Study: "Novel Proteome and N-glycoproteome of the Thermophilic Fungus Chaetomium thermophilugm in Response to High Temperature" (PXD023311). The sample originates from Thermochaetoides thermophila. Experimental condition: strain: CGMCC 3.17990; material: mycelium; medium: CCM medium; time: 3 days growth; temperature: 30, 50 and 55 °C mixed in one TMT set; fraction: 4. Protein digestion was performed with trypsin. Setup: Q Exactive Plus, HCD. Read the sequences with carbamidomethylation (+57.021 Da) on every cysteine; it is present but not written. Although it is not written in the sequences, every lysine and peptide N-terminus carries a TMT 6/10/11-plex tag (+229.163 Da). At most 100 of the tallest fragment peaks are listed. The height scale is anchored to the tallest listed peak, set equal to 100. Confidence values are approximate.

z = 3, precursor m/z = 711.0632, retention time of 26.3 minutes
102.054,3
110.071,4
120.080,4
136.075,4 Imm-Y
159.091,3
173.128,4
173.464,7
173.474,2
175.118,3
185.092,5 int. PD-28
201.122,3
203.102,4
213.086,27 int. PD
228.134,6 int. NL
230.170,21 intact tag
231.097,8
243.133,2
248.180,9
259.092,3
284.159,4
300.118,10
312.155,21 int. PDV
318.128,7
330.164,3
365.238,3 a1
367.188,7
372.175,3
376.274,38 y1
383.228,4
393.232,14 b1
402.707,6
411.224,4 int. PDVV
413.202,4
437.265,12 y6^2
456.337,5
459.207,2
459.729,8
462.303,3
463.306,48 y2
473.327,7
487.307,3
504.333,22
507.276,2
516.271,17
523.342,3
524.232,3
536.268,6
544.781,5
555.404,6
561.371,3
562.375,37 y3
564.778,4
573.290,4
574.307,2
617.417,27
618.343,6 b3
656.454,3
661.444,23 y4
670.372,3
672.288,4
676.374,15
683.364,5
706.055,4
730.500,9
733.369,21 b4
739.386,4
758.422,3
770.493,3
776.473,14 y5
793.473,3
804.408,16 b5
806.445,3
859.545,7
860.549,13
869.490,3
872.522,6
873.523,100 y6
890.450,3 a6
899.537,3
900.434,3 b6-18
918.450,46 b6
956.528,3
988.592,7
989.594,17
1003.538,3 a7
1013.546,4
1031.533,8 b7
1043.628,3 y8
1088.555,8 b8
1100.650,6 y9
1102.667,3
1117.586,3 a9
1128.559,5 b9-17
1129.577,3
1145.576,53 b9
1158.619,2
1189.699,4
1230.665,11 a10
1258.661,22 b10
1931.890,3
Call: YPQDANLGGLPDVVSK - 99%
Modifications: only the fixed ones; Elemental formula: C90[13C]8H157N21[15N]2O29; Calculated monoisotopic mass: 2130.1727 Da; Precursor error: -2.3 ppm; Bonds covered: 14 of 15; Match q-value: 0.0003; Species: Chaetomium thermophilum; Observed mass: 2130.168 Da; Order not fixed by the main ion series: P2-Q3